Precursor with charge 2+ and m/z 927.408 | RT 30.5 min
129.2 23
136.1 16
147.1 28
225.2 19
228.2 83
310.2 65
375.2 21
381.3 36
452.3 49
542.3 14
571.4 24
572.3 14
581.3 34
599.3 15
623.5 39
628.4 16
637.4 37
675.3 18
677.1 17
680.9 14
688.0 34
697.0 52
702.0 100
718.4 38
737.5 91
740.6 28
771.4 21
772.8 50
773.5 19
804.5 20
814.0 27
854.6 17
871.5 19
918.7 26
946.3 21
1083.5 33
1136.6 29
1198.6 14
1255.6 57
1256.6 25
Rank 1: LNFSHGDYSDHEAAYK (confidence 0.99)
Formula: C82H112N22O28
Monoisotopic mass: 1852.8016 Da
Explained intensity: 80%
Bond coverage: 12 of 15
Source protein: Pyruvate kinase (pyk, I7GAS3)
Protein positions: 34-49
Order not fixed by the main ion series: L1-N2, Y8-D10
Annotation:
- b12^2, 702.0
- b13^2, 737.5
- b2, 228.2
- y2, 310.2
- y11, 1255.6
- y12^2, 697.0
- b14^2, 772.8
- y4, 452.3
- y6, 718.4
- b11^2, 637.4
- y3, 381.3
- y5, 581.3
- y9, 1083.5
- b10, 1136.6
- y1, 147.1
- y13^2, 740.6
- y14^2, 814.0
- prec-H2O^2, 918.7
- a5, 571.4
- y1-H2O, 129.2
- b7, 771.4
- b3, 375.2
- b15^2, 854.6
- imm(Y), 136.1
- a6 or y11^2, 628.4
- b5, 599.3
- y9^2, 542.3
- y10, 1198.6

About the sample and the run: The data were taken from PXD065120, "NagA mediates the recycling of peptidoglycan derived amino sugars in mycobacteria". Species of origin: Mycolicibacterium smegmatis. Recorded for this sample: material: whole cells; medium: Middlebrook 7H9; time: mid-exponential phase (OD600 0.8); genotype: wild type. The proteins underwent trypsin digestion. Tandem mass spectra were obtained on Orbitrap Fusion. Fragment masses are of low resolution, good to about 0.5 m/z.